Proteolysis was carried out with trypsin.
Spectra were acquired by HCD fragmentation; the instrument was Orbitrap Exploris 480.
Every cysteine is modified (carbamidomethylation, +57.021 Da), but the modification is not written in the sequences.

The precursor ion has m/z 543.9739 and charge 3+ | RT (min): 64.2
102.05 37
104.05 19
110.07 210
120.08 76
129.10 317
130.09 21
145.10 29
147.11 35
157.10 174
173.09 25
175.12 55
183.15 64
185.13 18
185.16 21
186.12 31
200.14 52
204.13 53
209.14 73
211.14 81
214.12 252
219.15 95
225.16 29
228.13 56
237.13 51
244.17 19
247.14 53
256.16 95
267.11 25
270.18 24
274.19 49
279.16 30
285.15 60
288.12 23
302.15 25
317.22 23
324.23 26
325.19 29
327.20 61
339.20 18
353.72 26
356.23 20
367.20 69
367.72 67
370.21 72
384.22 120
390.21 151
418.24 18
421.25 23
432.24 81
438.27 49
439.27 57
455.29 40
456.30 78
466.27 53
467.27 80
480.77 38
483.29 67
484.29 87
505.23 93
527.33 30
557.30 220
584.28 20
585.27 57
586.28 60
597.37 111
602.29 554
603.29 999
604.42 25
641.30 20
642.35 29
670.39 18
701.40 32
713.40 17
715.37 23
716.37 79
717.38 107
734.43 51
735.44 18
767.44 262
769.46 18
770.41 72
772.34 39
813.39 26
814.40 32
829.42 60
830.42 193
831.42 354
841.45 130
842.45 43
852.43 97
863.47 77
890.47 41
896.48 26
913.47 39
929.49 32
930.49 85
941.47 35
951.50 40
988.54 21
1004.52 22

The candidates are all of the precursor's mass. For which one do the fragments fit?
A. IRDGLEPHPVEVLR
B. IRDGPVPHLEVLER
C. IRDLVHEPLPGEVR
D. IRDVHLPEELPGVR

Option C. b and y ions matched in the spectrum: 1 for A, 1 for B, 14 for C and 8 for D.

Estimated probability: 99%
Peak assignments: immonium E 102.05, immonium H 110.07, y1 175.12, y2 274.19, y5 2+ 279.16, b6 2+ 367.72, y7 2+ 384.22, b7 2+ 432.24, b8 2+ 480.77, y5 557.30, b5 597.37, y6 670.39, b6 734.43, y7 767.44, b7 863.47, y8 896.48
Looks chimeric with: HVADAFMLGK/2 at m/z 544.78, with y1 147.11, y2 204.13, b2 237.13, y3 317.22, b6 641.30, b7 772.34, y8 852.43, y9 951.50